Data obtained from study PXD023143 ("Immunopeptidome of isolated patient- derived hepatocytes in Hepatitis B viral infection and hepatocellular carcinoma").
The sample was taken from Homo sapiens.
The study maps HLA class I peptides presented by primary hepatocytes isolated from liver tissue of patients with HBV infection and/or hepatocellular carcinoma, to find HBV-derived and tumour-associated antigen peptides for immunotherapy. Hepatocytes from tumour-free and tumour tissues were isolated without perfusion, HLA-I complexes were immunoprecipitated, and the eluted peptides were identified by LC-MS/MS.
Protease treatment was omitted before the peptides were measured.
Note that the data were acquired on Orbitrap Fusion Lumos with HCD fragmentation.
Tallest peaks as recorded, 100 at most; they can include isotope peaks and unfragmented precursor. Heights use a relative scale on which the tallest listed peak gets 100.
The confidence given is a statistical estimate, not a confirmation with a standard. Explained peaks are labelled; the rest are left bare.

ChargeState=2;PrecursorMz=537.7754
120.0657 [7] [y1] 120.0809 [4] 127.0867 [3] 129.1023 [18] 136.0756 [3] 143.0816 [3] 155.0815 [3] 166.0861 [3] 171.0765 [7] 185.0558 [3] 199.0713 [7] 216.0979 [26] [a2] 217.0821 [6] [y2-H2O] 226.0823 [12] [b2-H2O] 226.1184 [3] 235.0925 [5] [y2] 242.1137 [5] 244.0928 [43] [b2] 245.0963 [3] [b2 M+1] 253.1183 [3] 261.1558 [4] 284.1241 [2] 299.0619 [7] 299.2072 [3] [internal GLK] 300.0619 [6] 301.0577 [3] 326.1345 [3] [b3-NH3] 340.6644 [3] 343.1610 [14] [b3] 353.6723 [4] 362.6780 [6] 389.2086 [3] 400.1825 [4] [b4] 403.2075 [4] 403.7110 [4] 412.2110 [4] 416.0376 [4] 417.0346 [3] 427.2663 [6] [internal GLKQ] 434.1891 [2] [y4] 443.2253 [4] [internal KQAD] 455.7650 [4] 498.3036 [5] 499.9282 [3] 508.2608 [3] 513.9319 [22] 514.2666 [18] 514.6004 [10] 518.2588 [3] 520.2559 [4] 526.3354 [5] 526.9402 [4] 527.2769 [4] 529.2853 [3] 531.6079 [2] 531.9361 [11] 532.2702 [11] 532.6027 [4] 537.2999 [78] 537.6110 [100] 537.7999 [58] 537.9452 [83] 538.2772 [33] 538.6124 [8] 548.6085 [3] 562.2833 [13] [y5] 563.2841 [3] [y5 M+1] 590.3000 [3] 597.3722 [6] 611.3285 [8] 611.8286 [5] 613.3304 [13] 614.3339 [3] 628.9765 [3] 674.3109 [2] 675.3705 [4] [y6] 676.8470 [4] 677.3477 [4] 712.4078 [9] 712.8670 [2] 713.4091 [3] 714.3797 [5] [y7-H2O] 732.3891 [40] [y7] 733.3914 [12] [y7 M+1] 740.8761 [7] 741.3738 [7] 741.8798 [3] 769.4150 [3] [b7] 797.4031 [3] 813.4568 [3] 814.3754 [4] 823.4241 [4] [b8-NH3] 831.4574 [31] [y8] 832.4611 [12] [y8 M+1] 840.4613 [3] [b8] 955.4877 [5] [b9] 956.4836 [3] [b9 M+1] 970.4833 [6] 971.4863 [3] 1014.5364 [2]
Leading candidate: NEVGLKQADT (near certain)
Mods: none
Calculated mass: 1073.5353 Da
Precursor error: +0.9 ppm
Cleavages seen: 8 of 9
Protein match: Carbamoyl-phosphate synthase [ammonia], mitochondrial (CPS1, P31327)
Protein positions: 472-481
Order taken from the database: N1-E2